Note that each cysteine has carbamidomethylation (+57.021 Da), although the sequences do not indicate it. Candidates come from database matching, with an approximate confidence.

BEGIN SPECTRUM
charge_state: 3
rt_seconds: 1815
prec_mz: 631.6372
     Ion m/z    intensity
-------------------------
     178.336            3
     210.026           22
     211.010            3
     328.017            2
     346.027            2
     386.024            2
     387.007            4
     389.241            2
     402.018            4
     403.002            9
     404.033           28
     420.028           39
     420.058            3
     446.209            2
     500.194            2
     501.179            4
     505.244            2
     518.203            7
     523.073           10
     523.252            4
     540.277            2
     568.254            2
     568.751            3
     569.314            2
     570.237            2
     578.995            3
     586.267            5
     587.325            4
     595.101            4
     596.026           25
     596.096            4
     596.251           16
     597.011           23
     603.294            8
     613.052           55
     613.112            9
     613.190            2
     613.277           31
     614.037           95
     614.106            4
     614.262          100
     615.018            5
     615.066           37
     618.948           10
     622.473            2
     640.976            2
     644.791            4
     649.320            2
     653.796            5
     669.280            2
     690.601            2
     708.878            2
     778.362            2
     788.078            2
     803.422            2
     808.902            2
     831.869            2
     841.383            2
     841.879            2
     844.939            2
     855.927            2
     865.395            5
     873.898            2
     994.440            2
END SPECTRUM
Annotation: y12²⁺ 653.796; y7 865.395; b5 587.325; y12-H2O²⁺ 644.791; y10-NH3²⁺ isotope 568.751; y10-NH3²⁺ 568.254; y15-H2O²⁺ 831.869; y6 778.362; y3 389.241; y5 649.320; b5-H2O 569.314; y8 994.440
Peptide: IVCTIGPASESEEMIEK
Chance of being right: 90%
Elemental formula: C79H133N19O30S2; Precursor error: -0.5 ppm; Share of listed intensity explained: 5%; Bond coverage: 6 of 16; Protein match: Pyruvate kinase (pyk, Q99TG5); Residues: 6-22; Residues whose order the peaks leave open: I1-I5, G6-S9, E13-M14, I15-K17

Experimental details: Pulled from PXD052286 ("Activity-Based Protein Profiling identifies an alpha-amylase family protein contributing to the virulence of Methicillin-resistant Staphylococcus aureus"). Organism: Staphylococcus aureus. Live cells labelled with biotinylated probes (2 µM) or DMSO, lysed in RIPA, streptavidin enrichment, on-bead trypsin digestion, C18 cleanup; nanoLC C18 60 min gradient, Orbitrap Exploris 480 DDA Top20; Proteome Discoverer 2.5. Recorded for this sample: strain: USA300 JE2; material: cells; medium: tryptic soy agar with 100 mM MgCl2; time: 24 h growth; extract: streptavidin enrichment of probe-labelled proteins. Digestion was done with trypsin. Fragmented by CID.